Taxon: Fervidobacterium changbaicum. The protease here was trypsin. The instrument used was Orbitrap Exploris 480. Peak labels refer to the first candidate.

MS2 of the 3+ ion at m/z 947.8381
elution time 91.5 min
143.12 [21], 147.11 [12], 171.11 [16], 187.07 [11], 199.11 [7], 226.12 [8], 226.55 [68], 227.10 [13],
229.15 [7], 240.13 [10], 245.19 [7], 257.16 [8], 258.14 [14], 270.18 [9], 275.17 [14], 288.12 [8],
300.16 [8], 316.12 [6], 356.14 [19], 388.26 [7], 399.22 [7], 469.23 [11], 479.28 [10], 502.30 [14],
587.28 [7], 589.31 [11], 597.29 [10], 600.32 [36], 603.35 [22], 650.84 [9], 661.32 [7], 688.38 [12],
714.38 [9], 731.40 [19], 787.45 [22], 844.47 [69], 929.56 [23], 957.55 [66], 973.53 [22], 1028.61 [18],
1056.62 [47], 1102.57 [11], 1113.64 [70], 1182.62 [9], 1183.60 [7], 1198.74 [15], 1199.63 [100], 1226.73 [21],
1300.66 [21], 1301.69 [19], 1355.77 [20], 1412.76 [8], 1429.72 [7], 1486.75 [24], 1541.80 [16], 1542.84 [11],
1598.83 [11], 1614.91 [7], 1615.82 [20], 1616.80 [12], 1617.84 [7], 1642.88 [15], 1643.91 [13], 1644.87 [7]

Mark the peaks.
1199.63 y_10, 1113.64 b_11, 844.47 b_8, 957.55 b_9, 1056.62 b_10, 600.32 y_10++, 1486.75 y_13, 929.56 a_9, 787.45 b_7, 603.35 y_5, 973.53 y_8, 1300.66 y_11, 1226.73 b_12, 143.12 internal GI-CO, 1355.77 b_13, 356.14 internal PEE, 731.40 y_6, 171.11 internal GI, 1642.88 b_16, 275.17 y_2, 502.30 y_4, 258.14 y_2-NH3, 227.10 internal PE, 688.38 b_6, 147.11 y_1, 589.31 b_5, 1102.57 y_9, 187.07 internal EG, 469.23 internal PEEL, 597.29 internal PEELQ, 479.28 b_9++, 650.84 y_11++, 714.38 y_6-NH3, 257.16 y_2-H2O, 300.16 internal GIE, 288.12 internal GET, 199.11 internal TP, 388.26 y_3, 1429.72 y_12, 399.22 internal VGIE, 316.12 internal EGE

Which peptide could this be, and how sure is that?
#1 LRFGDVVGIVGIEGETPEELQTNIQK (confidence 0.99)

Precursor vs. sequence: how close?
That is an error of +0.2 ppm, since the calculated m/z is 947.8379.

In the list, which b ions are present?
b5, b6, b7, b8, b9, b10, b11, b12, b13 and b16.

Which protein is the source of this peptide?
M42 family peptidase (CBS1_07220, A0AAE5XCM4), residues 96 to 121.

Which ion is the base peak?
For m/z 1199.63, the assignment is y_10: the last 10 residues (PEELQTNIQK), charge 1+.